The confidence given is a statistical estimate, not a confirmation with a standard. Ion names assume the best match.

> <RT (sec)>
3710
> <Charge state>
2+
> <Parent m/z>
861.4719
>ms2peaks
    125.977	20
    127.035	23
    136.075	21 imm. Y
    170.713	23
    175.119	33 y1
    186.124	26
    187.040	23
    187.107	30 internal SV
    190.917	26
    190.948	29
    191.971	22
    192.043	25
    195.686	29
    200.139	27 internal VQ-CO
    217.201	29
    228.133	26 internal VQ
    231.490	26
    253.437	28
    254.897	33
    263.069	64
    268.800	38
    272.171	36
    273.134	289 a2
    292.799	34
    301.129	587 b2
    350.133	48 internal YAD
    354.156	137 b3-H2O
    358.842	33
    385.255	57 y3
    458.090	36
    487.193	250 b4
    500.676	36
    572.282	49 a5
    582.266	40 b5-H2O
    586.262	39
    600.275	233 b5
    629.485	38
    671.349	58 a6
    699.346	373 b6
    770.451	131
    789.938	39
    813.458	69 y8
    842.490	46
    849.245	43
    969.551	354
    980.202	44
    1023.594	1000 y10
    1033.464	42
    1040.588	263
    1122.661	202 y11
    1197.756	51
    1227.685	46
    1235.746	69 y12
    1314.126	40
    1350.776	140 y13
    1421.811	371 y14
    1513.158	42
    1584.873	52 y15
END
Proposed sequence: HYADIVPLGGSVQPLR, probability 0.99
PTMs: none
Elemental formula: C78H124N22O22
Calculated monoisotopic mass: 1720.9261 Da
Matched intensity: 69%
Bonds covered: 9 of 15

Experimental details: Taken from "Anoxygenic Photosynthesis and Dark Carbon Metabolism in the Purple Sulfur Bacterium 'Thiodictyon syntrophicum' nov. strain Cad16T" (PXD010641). The material is from Candidatus Thiodictyon syntrophicum str. Cad16. Cell pellets lysed in sodium deoxycholate, sonicated, digested with iST kit; nanoLC C18 column, Q Exactive DDA, label-free quantification with MaxQuant. Sample details: strain: Cad16T; genome: GCA_002813775.1; material: cells from in situ dialysis bag culture; medium: autotrophic Pfennig's medium II; setting: Lake Cadagno chemocline, in situ. Protease for the digest: trypsin. The instrument in this experiment was Q Exactive; ions were fragmented by HCD.